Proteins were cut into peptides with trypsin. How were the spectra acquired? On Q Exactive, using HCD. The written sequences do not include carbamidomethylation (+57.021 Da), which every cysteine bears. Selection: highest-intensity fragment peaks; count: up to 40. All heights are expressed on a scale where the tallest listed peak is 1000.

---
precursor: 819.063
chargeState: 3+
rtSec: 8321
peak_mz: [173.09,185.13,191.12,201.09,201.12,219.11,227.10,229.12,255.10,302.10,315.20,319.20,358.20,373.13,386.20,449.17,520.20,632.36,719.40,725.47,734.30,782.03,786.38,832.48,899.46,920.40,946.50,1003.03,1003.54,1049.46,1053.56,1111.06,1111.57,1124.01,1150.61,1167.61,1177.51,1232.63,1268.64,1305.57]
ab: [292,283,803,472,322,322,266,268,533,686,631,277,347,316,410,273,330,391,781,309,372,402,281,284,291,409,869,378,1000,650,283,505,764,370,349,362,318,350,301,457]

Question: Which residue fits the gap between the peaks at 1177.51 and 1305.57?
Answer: The gap equals 128.06 and corresponds to glutamine (Q), which has a residue mass of 128.06.

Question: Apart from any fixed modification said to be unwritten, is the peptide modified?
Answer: Yes. What should be reported: acetylation on the N-terminus.

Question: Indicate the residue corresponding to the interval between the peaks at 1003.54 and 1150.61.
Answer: Difference 147.07, in line with phenylalanine (F) (residue mass 147.07).

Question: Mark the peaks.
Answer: 319.20 (y3+ +TAK), 632.36 (y6+ +AEI), 719.40 (y7+ +S), 832.48 (y8+ +L), 1003.54 (y10+ +GN), 1150.61 (y11+ +F), 386.20 (b3+ +[Acetyl]-TEL), 920.40 (b7+), 1049.46 (b8+ +E), 1177.51 (b9+ +Q), 1305.57 (b10+ +Q), 201.12 (y2-NH3+), 255.10 (b2-H2O+), 358.20 (a3+)

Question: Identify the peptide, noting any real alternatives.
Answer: [Acetyl]-TELFSHYEQQFGNLSAEITAK, probability 0.99